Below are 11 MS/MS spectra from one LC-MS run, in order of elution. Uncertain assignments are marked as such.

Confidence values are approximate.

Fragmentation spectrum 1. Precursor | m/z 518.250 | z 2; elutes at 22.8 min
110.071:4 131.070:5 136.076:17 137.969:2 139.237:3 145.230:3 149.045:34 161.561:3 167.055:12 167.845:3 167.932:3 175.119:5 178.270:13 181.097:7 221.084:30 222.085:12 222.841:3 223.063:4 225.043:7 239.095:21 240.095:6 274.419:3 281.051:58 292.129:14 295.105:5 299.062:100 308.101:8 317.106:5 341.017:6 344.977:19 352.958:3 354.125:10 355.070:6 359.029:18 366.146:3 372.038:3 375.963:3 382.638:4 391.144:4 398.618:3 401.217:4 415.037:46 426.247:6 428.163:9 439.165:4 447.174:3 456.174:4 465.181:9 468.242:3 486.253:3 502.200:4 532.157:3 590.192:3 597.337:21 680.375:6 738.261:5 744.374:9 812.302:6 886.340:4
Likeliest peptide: YQM[+15.9949]PVPER
Probability correct: 90%
Modifications: oxidation on M3
Taxon: Mus musculus
Measured neutral mass: 1034.485 Da
Annotation: 136.076: imm Y | 175.119: y1 | 292.129: b2 | 401.217: y3 | 439.165: b3 | 486.253: p-CH4SO++ | 597.337: y5 | 680.375: y6-CH4SO | 744.374: y6

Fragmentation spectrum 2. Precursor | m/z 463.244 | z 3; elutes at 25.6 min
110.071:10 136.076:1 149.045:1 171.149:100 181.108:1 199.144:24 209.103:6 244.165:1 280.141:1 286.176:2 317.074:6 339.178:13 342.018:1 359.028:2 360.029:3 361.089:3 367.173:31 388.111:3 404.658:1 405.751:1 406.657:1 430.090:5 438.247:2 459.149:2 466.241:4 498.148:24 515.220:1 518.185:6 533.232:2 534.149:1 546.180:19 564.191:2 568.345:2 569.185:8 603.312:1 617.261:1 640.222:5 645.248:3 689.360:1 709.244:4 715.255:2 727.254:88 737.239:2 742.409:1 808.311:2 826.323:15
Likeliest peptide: RDSSSLSSPLNPK
Probability correct: 90%
Modifications: none
Taxon: Mus musculus
Measured neutral mass: 1386.710 Da
Annotation: 244.165: y2 | 515.220: b5-H2O | 533.232: b5 | 568.345: y5 | 742.409: y7

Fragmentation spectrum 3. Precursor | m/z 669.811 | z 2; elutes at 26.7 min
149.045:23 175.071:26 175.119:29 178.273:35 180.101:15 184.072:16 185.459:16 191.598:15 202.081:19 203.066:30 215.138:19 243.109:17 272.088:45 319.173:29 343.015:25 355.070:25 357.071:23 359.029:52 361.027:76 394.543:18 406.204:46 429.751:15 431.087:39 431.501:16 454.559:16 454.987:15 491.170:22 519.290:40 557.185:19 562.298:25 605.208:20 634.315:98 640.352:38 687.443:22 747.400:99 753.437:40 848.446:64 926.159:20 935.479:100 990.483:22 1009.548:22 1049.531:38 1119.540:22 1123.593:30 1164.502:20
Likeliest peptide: DSSNSTLDLSGSR
Probability correct: 99%
Modifications: none
Taxon: Mus musculus
Measured neutral mass: 1337.607 Da
Annotation: 175.071: a2 | 175.119: y1 | 184.072: int SN-H2O | 202.081: int SN | 203.066: b2 | 215.138: int TL | 272.088: b3-H2O | 319.173: y3 | 406.204: y4 | 491.170: b5 | 519.290: y5 | 634.315: y6 | 747.400: y7 | 848.446: y8 | 935.479: y9 | 1049.531: y10 | 1164.502: b12

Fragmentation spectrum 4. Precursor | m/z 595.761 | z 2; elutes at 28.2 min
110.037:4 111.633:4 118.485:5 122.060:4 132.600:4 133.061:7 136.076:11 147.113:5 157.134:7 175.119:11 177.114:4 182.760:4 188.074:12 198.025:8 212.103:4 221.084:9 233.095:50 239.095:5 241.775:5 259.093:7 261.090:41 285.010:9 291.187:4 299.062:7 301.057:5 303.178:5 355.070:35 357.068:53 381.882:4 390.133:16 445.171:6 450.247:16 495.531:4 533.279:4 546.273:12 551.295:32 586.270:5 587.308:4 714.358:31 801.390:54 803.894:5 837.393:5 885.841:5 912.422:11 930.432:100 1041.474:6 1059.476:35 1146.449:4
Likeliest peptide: MEESYTFQR
Probability correct: 99%
Modifications: none
Taxon: Mus musculus
Measured neutral mass: 1189.507 Da
Annotation: 136.076: imm Y | 175.119: y1 | 233.095: a2 | 259.093: int EE | 261.090: b2 | 303.178: y2 | 390.133: b3 | 450.247: y3 | 533.279: y4-H2O | 551.295: y4 | 714.358: y5 | 801.390: y6 | 912.422: y7-H2O | 930.432: y7 | 1041.474: y8-H2O | 1059.476: y8

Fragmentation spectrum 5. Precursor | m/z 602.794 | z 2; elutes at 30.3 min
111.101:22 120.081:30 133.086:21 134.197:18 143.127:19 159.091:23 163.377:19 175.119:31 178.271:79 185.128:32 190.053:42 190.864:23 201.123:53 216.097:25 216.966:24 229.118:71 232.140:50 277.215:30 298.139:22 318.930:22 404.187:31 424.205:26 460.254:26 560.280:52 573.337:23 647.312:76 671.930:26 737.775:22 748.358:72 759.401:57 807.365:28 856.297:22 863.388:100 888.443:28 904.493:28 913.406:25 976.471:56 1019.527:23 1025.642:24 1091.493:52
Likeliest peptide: LDLDTSGVGDGR
Probability correct: 99%
Modifications: none
Taxon: Mus musculus
Measured neutral mass: 1203.573 Da
Annotation: 175.119: y1 | 201.123: a2 | 229.118: b2 | 232.140: y2 | 404.187: y4 | 560.280: y6 | 647.312: y7 | 748.358: y8 | 863.388: y9 | 976.471: y10 | 1091.493: y11

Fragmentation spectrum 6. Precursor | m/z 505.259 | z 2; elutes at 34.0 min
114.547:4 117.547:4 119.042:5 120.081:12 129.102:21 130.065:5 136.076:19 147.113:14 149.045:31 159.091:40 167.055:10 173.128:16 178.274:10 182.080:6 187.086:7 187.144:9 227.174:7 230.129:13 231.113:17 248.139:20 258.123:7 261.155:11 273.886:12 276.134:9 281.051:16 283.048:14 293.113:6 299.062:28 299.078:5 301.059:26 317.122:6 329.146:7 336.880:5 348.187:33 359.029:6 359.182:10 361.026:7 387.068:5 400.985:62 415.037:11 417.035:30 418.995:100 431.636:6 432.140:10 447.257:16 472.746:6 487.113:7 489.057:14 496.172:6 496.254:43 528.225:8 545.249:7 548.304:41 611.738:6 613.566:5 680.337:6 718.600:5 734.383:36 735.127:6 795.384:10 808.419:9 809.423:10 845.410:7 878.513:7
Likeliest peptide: QFWTVSNK
Probability correct: 99%
Modifications: none
Taxon: Mus musculus
Measured neutral mass: 1008.503 Da
Annotation: 120.081: imm F | 129.102: y1-H2O | 147.113: y1 | 159.091: imm W | 248.139: a2 | 258.123: b2-H2O | 261.155: y2 | 276.134: b2 | 348.187: y3 | 359.182: y6-NH3++ | 447.257: y4 | 496.254: p-H2O++ | 545.249: b4-H2O | 548.304: y5 | 734.383: y6

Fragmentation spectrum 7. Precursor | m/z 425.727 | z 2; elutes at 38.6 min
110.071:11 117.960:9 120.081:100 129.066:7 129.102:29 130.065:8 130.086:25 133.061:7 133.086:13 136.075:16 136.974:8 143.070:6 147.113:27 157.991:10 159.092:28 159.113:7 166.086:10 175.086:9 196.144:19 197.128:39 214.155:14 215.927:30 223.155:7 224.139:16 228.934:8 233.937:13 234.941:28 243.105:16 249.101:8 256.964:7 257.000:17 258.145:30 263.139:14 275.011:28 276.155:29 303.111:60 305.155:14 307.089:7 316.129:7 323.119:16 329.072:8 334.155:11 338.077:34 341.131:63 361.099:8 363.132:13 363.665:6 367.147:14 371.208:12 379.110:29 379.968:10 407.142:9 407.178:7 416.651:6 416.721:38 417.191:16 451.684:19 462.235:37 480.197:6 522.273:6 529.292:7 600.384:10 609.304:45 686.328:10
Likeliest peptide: QLSTVM[+15.9949]R
Probability correct: 90%
Modifications: oxidation on M6
Taxon: Mus musculus
Measured neutral mass: 849.439 Da
Annotation: 214.155: a2 | 224.139: b2-H2O | 305.155: y5++ | 416.721: p-H2O++ | 522.273: y4 | 529.292: b5 | 609.304: y5

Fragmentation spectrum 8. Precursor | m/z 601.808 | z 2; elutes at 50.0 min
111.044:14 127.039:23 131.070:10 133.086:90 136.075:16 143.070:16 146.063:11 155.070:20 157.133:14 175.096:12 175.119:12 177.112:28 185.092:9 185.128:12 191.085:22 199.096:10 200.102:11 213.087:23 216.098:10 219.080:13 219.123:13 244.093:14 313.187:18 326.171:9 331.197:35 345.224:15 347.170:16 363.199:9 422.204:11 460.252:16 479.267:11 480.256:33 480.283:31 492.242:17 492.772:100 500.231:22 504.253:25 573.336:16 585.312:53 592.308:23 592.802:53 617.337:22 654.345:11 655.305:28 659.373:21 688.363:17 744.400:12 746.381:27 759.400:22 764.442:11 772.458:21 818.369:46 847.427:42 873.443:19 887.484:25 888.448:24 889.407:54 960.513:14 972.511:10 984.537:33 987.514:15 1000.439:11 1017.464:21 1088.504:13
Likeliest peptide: MSPDLSQIPSK
Probability correct: 99%
Modifications: none
Taxon: Mus musculus
Measured neutral mass: 1201.601 Da
Annotation: 191.085: a2 | 219.080: b2 | 313.187: y3-H2O | 326.171: int PDL | 331.197: y3 | 492.772: y9++ | 592.802: p-H2O++ | 654.345: int PDLSQI | 659.373: y6 | 772.458: y7 | 887.484: y8 | 984.537: y9

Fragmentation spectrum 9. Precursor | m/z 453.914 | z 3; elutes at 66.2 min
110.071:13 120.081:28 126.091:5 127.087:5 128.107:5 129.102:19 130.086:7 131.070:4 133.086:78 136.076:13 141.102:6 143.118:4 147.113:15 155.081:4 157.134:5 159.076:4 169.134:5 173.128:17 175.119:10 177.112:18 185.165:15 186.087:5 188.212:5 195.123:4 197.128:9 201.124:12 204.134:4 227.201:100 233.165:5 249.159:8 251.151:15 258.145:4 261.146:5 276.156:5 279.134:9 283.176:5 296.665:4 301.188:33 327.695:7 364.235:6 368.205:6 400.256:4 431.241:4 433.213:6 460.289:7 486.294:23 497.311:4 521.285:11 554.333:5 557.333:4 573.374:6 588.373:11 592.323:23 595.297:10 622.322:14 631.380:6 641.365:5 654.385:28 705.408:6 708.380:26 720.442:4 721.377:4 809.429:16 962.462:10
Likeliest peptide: LHLEEPSGPVPGK
Probability correct: 99%
Modifications: none
Taxon: Mus musculus
Measured neutral mass: 1358.720 Da
Annotation: 110.071: imm H | 129.102: y1-H2O | 130.086: y1-NH3 | 147.113: y1 | 204.134: y2 | 249.159: y5++ | 251.151: b2 | 283.176: y3-H2O | 301.188: y3 | 364.235: b3 | 400.256: y4 | 497.311: y5 | 554.333: y6 | 622.322: b5 | 641.365: y7

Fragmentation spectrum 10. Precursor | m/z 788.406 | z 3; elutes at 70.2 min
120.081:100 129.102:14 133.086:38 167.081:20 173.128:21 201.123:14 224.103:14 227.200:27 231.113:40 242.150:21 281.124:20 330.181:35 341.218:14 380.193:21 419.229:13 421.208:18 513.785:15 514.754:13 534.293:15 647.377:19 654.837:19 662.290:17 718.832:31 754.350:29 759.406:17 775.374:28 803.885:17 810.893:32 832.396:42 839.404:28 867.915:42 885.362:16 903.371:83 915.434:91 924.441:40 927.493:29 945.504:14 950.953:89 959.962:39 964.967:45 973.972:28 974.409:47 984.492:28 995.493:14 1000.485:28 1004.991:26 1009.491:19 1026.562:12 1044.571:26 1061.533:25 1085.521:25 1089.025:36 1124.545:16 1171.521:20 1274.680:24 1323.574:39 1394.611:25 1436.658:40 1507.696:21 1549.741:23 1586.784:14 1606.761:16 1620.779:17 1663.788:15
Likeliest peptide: AGILDLGHPIYQGPNQALEDNK
Probability correct: 60%
Measured neutral mass: 2362.196 Da
Annotation: 129.102: y1-H2O | 242.150: b3 | 514.754: y9++ | 1004.991: y18++ | 1061.533: y19++ | 1085.521: y10 | 1586.784: y14

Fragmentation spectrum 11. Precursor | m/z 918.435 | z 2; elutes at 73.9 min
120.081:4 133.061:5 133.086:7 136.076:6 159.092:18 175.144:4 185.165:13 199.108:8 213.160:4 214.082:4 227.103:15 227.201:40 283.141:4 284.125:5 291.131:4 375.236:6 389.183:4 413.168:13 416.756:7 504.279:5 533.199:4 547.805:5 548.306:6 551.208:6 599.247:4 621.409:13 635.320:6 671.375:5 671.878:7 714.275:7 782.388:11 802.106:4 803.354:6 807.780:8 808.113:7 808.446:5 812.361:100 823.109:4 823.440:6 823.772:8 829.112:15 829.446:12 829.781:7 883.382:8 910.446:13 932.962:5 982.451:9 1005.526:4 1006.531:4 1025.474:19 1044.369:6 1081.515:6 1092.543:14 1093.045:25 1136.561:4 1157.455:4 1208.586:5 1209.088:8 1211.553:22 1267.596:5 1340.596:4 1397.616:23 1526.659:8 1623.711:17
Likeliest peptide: IVPEGEWDQFMESLR
Probability correct: 99%
Modifications: none
Taxon: Mus musculus
Measured neutral mass: 1834.855 Da
Annotation: 120.081: imm F | 159.092: imm W | 185.165: a2 | 199.108: int PE-CO | 213.160: b2 | 227.103: int PE | 284.125: int PEG | 375.236: y3 | 413.168: int PEGE | 504.279: y4 | 599.247: int PEGEW | 635.320: y5 | 714.275: int PEGEWD | 782.388: y6 | 803.354: y13-H2O++ | 812.361: y13++ | 910.446: y7 | 1025.474: y8 | 1211.553: y9 | 1340.596: y10 | 1397.616: y11 | 1526.659: y12 | 1623.711: y13

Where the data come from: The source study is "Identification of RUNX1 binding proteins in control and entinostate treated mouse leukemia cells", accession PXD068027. The biological material was derived from Mus musculus. The study asks which proteins bind the transcription factor RUNX1 in mouse leukemia cells and whether the interactions depend on HDAC1. Mouse CM+ (Cbfb-MYH11) leukemia cells were treated with the HDAC inhibitor entinostat or DMSO for 24 h, and nuclear lysates were immunoprecipitated with anti-RUNX1 antibody for label-free proteomics (four control and five treated replicates). Experimental condition: strain: CM+ leukemia cells (Cbfb+/56M, Mx1-Cre+), mixed C57BL/6;129S background; material: leukemia cells, nuclear lysate; health: acute myeloid leukemia; treatment: vehicle (DMSO); time: 24 h; extract: anti-RUNX1 immunoprecipitation. Proteolysis: trypsin. Instrument: Orbitrap Fusion Lumos; fragmentation: HCD.